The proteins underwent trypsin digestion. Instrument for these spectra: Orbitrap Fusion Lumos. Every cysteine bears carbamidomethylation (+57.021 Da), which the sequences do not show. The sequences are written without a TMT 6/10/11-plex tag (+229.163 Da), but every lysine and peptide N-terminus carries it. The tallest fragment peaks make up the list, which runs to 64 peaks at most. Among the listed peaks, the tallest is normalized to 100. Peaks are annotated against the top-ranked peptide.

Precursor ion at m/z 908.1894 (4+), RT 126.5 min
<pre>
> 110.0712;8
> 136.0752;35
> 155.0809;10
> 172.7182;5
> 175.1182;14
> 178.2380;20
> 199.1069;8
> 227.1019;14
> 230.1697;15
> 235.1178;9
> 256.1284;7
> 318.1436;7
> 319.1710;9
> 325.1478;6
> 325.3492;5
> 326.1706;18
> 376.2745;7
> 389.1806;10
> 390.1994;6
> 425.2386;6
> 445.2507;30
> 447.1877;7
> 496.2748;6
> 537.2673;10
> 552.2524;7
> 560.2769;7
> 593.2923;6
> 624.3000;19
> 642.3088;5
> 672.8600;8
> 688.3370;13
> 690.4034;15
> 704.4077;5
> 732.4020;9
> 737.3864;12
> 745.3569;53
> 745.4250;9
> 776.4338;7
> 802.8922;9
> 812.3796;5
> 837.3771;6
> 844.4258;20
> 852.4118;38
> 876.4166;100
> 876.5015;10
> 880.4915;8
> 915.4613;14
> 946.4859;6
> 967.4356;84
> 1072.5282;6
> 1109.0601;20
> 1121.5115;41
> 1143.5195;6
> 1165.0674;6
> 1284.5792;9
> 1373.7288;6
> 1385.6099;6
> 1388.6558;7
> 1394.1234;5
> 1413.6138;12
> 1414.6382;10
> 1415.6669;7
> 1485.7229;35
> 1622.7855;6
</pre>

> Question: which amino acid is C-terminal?
R, arginine.

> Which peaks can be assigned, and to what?
y1 = 175.1182, y4 = 445.2507, y5 = 560.2769, y7 = 688.3370, y8 = 745.3569, y9 = 844.4258, y10 = 915.4613, y16 = 1485.7229, y17 = 1622.7855, y20^2 = 946.4859, y23^2 = 1109.0601, b1 = 390.1994, b2 = 537.2673, b3 = 624.3000, b4 = 737.3864, b5 = 852.4118, b6 = 967.4356, b8 = 1121.5115, b9 = 1284.5792, b10 = 1413.6138, y17-H2O^2 = 802.8922, internal-PG = 155.0809, internal-EP-CO = 199.1069, internal-EP = 227.1019, internal-HP = 235.1178, internal-PGY = 318.1436, internal-PEV = 326.1706, internal-PEVV = 425.2386, internal-PGYE = 447.1877, internal-PEVVA = 496.2748, Imm-H = 110.0712, Imm-Y = 136.0752, whole tag = 230.1697

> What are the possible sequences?
CFSIDDPGYEPEVVAVHPSGETVAVGGADGNVR (99%)

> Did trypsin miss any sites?
No, none.

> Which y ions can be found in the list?
y1, y4, y5, y7, y8, y9, y10, y16, y17, y20 and y23.